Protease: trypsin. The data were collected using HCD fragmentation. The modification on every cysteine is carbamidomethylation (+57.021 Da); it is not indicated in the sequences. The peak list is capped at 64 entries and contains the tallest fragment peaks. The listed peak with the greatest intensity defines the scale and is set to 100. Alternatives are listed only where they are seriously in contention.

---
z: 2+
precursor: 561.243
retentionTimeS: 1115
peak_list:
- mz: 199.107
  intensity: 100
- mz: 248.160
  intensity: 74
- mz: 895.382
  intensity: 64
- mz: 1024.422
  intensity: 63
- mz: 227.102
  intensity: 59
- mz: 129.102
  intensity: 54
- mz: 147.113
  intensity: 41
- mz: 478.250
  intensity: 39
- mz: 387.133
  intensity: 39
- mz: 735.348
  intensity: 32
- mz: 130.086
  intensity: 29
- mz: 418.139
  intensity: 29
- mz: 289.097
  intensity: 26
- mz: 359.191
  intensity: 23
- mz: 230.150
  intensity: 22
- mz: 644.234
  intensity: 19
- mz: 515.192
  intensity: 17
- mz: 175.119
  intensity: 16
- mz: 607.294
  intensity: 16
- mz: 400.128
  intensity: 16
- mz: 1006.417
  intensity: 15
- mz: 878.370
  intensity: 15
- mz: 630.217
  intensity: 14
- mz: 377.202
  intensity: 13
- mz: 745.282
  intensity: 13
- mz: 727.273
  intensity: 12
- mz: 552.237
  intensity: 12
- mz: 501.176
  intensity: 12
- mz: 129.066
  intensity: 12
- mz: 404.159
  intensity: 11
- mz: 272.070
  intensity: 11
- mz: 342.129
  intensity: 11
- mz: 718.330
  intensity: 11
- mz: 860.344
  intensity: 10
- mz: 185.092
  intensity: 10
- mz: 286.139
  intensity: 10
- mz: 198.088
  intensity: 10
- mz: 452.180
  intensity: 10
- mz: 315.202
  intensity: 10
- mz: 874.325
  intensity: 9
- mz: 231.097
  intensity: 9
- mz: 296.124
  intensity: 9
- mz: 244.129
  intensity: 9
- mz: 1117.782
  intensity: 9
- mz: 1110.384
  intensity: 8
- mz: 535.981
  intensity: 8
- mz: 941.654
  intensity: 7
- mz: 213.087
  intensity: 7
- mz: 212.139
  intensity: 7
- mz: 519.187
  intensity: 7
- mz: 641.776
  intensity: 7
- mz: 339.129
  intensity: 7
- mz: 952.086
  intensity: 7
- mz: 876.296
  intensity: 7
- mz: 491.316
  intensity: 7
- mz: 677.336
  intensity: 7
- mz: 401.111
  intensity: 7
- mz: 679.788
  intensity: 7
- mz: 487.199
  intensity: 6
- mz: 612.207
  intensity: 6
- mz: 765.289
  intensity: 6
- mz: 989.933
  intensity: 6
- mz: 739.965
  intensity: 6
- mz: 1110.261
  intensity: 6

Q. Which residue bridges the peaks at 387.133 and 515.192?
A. The two peaks differ by 128.059; this matches glutamine (Q), residue mass 128.059.

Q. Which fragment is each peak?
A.
- 147.113: y1 +K
- 248.160: y2 +T
- 377.202: y3 +E
- 478.250: y4 +T
- 607.294: y5 +E
- 735.348: y6 +Q
- 895.382: y7 +C
- 1024.422: y8 +E
- 227.102: b2 +PE
- 387.133: b3 +C
- 515.192: b4 +Q
- 644.234: b5 +E
- 745.282: b6 +T
- 874.325: b7 +E
- 129.102: y1-H2O
- 130.086: y1-NH3
- 230.150: y2-H2O
- 359.191: y3-H2O
- 718.330: y6-NH3
- 1006.417: y8-H2O
- 727.273: b6-H2O
- 199.107: a2
- 487.199: a4
- 552.237: p-H2O++
- 213.087: internal-ET-H2O
- 231.097: internal-ET
- 289.097: internal-CQ
- 400.128: internal-ECQ-H2O
- 418.139: internal-ECQ
- 519.187: internal-CQET

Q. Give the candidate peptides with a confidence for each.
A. PECQETETK (prob. 99%)

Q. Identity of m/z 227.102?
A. The signal at m/z 227.102 is annotated b2: the first 2 residues (PE), charge 1+.

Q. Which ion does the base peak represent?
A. m/z 199.107: a2, the first 2 residues (PE), charge 1+, minus CO.